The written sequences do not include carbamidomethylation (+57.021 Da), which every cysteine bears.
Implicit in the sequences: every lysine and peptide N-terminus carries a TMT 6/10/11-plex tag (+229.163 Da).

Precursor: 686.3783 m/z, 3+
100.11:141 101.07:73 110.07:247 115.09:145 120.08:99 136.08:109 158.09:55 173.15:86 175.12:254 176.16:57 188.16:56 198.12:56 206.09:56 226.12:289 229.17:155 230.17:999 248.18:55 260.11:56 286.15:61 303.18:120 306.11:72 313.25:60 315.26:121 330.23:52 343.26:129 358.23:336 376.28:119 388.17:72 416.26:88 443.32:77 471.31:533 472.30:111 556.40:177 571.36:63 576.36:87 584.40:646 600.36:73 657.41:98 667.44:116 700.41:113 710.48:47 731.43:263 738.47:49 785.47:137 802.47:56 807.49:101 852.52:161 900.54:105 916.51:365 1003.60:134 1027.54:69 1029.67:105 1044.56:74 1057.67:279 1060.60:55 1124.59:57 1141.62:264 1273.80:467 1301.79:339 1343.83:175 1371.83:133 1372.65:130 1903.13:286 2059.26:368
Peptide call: QLIM[Oxidation]ANPQMQQLIQR
Confidence: near certain
Next best: nothing close
Mods: oxidation on M4; Molecular formula: C85[13C]4H154N25[15N]O25S2; Matched intensity: 50%; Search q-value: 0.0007; Observed mass: 2056.113 Da
Peak labels:
101.07,Imm-Q
158.09,y1-NH3
175.12,y1
230.17,tag ion
286.15,y2-NH3
303.18,y2
330.23,a1
358.23,b1
388.17,int. QMQ
416.26,y3
443.32,a2
471.31,b2
556.40,a3
584.40,b3
657.41,y5
667.44,b4-CH4SO
731.43,b4
738.47,b5-CH4SO
785.47,y6
802.47,b5
852.52,b6-CH4SO
916.51,b6
1027.54,y8-NH3
1044.56,y8
1124.59,b8-NH3
1141.62,b8

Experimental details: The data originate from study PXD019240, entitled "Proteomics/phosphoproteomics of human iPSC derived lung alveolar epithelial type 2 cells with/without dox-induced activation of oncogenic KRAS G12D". Sample source (organism): Homo sapiens. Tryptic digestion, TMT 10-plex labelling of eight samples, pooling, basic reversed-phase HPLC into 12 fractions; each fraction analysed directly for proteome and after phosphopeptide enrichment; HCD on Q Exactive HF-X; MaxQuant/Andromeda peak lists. The sample: strain: iPSC line with NKX2-1 GFP and SFTPC tdTomato reporters; material: iPSC-derived alveolar epithelial type 2 cells; genotype: doxycycline-inducible KRAS G12D in AAVS1; extract: whole proteome; tmt mix: doxycycline vs vehicle. Digested with trypsin. Recorded on Q Exactive HF-X. Note that fragments of known charge are reported as if singly charged.